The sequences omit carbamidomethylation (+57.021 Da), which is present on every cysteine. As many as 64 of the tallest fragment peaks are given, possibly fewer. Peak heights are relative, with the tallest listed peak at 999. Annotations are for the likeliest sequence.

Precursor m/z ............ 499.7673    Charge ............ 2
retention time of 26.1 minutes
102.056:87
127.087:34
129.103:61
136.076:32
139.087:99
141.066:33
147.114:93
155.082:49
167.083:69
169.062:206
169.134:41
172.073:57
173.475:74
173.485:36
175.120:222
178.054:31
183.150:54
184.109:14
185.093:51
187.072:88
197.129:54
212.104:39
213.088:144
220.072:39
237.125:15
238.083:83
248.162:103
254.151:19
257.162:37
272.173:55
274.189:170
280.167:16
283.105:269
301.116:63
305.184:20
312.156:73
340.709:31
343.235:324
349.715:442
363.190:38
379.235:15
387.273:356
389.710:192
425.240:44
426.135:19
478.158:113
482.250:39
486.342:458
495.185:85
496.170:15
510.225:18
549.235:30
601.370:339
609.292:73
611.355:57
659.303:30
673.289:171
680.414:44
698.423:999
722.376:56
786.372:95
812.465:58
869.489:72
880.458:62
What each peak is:
mz,ion
175.120,y1
274.189,y2
387.273,y3
486.342,y4
601.370,y5
698.423,y6
349.715,y6²⁺
812.465,y7
869.489,y8
187.072,b2
301.116,b3
257.162,y2-NH3
680.414,y6-H2O
340.709,y6-H2O²⁺
169.062,b2-H2O
283.105,b3-H2O
495.185,b5-H2O
496.170,b5-NH3
102.056,a1
172.073,GN internal
184.109,NP-CO internal
185.093,PD-CO internal
212.104,NP internal
213.088,PD internal
312.156,PDV internal
425.240,PDVI internal
What it could be: {"EGNPDVIVR": "secure, 99%"}
Molecular formula: C42H71N13O15; Precursor error: +0.8 ppm; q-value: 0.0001; Organism: Nitratidesulfovibrio vulgaris; Precursor neutral mass: 997.520 Da; Residues the ladder does not order: none

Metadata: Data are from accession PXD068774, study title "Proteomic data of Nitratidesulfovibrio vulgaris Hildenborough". The biological source of the sample is Nitratidesulfovibrio vulgaris str. Hildenborough. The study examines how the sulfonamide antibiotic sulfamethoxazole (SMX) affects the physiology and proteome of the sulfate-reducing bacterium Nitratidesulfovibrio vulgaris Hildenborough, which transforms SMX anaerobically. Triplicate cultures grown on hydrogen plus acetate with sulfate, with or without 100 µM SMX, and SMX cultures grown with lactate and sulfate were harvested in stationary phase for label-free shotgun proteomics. Sample details: strain: Hildenborough DSM 644; material: whole cell pellet; treatment: no sulfamethoxazole; dose: 0 µM; medium: hydrogen, acetate, sulfate; time: day 31, late stationary phase; extract: tryptic digest of crude extract. The proteins underwent trypsin digestion. These are HCD spectra acquired on Orbitrap Fusion.